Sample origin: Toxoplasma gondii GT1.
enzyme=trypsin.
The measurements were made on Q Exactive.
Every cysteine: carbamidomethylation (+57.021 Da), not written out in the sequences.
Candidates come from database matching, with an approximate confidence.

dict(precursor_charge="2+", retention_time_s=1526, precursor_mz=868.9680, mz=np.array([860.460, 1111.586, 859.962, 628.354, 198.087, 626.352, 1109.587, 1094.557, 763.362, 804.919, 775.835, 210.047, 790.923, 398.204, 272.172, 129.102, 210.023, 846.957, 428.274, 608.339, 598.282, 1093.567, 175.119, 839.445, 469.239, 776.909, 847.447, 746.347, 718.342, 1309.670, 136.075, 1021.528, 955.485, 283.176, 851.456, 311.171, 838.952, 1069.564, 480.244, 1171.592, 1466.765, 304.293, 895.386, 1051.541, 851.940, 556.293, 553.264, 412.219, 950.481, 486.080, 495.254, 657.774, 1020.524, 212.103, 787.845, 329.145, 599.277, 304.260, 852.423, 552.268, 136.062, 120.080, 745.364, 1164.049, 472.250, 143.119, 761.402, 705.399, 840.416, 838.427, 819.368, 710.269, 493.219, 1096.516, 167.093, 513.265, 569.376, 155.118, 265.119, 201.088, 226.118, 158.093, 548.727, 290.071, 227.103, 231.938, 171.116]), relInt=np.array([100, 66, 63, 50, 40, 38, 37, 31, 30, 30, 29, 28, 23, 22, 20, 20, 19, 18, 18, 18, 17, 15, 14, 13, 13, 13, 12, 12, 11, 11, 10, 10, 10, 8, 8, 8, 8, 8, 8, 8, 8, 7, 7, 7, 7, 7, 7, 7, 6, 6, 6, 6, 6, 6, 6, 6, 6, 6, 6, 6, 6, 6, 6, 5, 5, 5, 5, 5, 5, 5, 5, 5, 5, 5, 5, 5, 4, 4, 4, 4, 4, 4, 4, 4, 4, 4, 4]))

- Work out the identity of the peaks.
    158.093 y_1-NH3
  175.119 y_1
  201.088 internal AE
  227.103 internal PE
  272.172 y_2
  283.176 b_3
  412.219 b_4
  428.274 y_3
  495.254 b_5-H2O
  513.265 b_5
  556.293 y_10^2
  608.339 b_6-H2O
  626.352 b_6
  628.354 y_5
  705.399 b_7-H2O
  804.919 y_15^2
  859.962 precursor-H2O^2
  860.460 precursor-NH3^2
  1093.567 y_10-H2O
  1094.557 y_10-NH3
  1109.587 b_11
  1111.586 y_10
  1309.670 b_13

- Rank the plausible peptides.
  1) KGPETIPGLTDAERPR (99%)

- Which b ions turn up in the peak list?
  b3, b4, b5, b6, b11 and b13.